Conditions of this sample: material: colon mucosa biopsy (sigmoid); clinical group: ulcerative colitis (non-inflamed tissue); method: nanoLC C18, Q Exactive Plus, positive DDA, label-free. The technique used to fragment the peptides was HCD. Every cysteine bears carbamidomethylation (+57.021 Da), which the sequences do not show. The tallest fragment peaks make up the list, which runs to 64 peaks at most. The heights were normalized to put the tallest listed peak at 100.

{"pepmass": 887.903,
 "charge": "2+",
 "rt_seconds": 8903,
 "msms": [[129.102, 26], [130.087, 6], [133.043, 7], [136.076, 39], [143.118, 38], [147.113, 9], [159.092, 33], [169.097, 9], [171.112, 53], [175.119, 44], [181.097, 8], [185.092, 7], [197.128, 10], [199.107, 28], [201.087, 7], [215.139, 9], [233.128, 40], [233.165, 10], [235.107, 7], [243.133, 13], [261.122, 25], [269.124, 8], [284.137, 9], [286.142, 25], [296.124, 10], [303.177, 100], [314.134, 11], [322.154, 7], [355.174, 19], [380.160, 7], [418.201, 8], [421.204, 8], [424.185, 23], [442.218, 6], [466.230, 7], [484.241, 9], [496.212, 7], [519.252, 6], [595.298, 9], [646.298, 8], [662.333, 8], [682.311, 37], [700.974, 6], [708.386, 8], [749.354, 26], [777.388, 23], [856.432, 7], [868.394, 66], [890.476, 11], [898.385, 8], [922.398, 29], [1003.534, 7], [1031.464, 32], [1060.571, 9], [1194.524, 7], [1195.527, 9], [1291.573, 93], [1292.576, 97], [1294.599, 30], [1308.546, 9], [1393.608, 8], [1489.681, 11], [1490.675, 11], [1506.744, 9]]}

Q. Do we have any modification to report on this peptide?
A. No, there is none to report.

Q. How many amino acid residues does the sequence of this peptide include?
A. Residue count: 14.

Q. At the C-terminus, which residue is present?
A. That is arginine (R).

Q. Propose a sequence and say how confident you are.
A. {"GIDPTPYYWYTDQR": "99%"}

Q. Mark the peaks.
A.
175.119 → y1
303.177 → y2
418.201 → y3
519.252 → y4
682.311 → y5
868.394 → y6
1031.464 → y7
1194.524 → y8
1291.573 → y9
646.298 → y9 2+
1489.681 → y11
171.112 → b2
286.142 → b3
484.241 → b5
466.230 → b5-H2O
143.118 → a2
181.097 → internal PT-H2O
199.107 → internal PT
233.128 → internal PY-CO
261.122 → internal PY
296.124 → internal DPT-H2O
314.134 → internal DPT
424.185 → internal PYY
136.076 → imm Y
159.092 → imm W
1195.527 → y8 M+1
1292.576 → y9 M+1
1490.675 → y11 M+1

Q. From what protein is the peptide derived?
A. Asparagine--tRNA ligase, cytoplasmic (NARS1, O43776), residues 493 to 506.

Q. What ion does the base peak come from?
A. That peak, m/z 303.177, is y2: the last 2 residues (QR), charge 1+.